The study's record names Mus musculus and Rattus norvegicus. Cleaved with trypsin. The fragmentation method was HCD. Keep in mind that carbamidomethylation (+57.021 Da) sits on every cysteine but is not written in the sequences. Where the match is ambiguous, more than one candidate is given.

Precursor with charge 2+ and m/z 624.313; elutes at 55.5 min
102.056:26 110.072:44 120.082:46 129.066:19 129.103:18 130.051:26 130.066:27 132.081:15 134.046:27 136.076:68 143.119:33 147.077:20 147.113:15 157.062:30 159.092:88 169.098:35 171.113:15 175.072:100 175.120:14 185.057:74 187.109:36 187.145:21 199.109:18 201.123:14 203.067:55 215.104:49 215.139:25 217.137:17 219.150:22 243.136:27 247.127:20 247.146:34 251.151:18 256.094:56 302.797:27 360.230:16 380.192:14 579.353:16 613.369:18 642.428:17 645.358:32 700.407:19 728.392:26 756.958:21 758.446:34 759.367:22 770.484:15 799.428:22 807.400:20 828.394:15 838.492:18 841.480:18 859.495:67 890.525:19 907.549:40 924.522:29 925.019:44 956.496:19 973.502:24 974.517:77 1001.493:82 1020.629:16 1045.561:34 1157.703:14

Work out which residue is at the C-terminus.
D, aspartate.

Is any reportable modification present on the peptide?
Nope.

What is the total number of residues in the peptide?
The peptide is 11 residues long.

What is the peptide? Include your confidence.
DSADTLRLELD
Assignment confidence: 99%
Next best: none close

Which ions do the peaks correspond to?
102.06: immonium E, 134.05: y1, 175.07: a2, 185.06: b2-H2O, 203.07: b2, 247.13: y2, 256.09: b3-H2O, 380.19: b7++, 645.36: y5, 758.45: y6, 759.37: b7, 841.48: y7-H2O, 859.50: y7, 956.50: y8-H2O, 973.50: a9, 974.52: y8, 1001.49: b9, 1045.56: y9